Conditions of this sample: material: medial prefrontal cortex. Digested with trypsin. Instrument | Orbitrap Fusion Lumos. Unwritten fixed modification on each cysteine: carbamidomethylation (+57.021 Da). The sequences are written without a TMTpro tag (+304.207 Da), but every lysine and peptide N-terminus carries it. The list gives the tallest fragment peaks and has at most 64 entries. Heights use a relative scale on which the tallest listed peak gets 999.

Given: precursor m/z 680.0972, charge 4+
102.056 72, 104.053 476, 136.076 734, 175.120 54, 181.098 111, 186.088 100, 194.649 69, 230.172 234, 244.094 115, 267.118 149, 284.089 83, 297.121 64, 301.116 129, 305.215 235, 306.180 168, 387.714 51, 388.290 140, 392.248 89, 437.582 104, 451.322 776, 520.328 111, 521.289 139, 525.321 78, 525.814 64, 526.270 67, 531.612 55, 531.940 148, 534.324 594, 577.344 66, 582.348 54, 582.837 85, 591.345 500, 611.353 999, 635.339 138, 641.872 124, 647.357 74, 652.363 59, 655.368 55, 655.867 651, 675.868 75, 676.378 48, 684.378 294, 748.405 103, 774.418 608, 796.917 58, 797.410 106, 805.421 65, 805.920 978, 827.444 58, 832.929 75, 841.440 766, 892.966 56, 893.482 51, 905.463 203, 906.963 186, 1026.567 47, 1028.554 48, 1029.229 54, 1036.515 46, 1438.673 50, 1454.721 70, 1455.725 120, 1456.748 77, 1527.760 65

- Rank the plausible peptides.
  SENKNEGQDAMMYCK
Confidence: secure, 99%

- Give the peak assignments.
  imm E: 102.056
imm M: 104.053
imm Y: 136.076
int GQ: 186.088
int EN: 244.094
int NEG: 301.116
tag ion: 305.215
y2(2+): 306.180
y3(2+): 387.714
b1: 392.248
y1: 451.322
b2: 521.289
b4-18(2+): 525.321
b4-17(2+): 525.814
b4(2+): 534.324
b5-17(2+): 582.837
b5(2+): 591.345
y2: 611.353
b3: 635.339
b6-17(2+): 647.357
b6(2+): 655.867
b7-17(2+): 675.868
b7(2+): 684.378
b8(2+): 748.405
y3: 774.418
b9-18(2+): 796.917
b9-17(2+): 797.410
b9(2+): 805.920
b10-17(2+): 832.929
b10(2+): 841.440
y4: 905.463
b11(2+): 906.963

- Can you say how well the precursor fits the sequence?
  The calculated m/z equals 680.0933; accordingly, the error equals +5.8 ppm.

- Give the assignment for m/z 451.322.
  That peak, m/z 451.322, is y1: the last residue (K), charge 1+.

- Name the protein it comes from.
  Neuroplastin (Nptn, P97300), residues 245 to 259.

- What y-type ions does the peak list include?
  y1, y2, y3 and y4.